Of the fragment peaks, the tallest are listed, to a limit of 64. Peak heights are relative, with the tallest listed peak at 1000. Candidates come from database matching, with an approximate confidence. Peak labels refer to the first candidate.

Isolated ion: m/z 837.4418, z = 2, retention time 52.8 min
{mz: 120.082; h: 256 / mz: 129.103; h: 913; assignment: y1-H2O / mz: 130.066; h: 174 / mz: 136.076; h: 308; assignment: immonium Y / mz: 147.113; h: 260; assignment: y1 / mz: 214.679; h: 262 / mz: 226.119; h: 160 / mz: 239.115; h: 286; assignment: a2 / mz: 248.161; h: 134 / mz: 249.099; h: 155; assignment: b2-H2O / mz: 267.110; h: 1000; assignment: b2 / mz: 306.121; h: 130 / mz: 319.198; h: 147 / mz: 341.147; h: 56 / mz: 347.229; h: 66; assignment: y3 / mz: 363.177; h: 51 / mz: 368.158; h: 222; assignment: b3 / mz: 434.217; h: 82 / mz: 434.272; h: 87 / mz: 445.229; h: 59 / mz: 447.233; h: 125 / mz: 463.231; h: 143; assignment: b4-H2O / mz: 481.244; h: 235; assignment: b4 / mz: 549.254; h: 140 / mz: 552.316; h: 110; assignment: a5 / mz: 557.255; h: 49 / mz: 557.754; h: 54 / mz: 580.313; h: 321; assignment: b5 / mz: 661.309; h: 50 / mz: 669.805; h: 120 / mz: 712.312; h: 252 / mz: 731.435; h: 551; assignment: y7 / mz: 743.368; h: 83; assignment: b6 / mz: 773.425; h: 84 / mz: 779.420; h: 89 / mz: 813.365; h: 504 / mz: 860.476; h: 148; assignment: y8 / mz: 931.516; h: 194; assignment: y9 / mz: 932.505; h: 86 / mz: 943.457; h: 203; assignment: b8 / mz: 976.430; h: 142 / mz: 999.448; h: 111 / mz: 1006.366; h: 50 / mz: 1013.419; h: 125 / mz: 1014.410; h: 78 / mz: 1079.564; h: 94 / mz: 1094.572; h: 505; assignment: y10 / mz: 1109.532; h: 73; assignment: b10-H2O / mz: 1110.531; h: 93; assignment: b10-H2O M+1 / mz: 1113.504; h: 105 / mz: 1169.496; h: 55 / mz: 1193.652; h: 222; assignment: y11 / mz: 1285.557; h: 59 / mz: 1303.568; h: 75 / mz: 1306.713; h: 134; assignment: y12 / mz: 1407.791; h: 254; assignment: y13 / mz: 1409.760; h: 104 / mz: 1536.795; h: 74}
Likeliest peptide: HETLVYAEPSISSLK [firm, 99%]
Mods: none | Precursor mass error: +1.1 ppm | Matched intensity: 61% | Backbone bonds with an ion: 9 of 14 | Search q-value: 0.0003 | Observed mass: 1672.869 Da | Residues whose order the peaks leave open: H1-E2, P9-S12, S13-L14

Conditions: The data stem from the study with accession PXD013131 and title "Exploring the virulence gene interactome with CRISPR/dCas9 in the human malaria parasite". Sample organism: Plasmodium falciparum 3D7. Sample details: strain: 3D7. The protease here was trypsin. Recorded with HCD fragmentation (instrument: Q Exactive HF-X).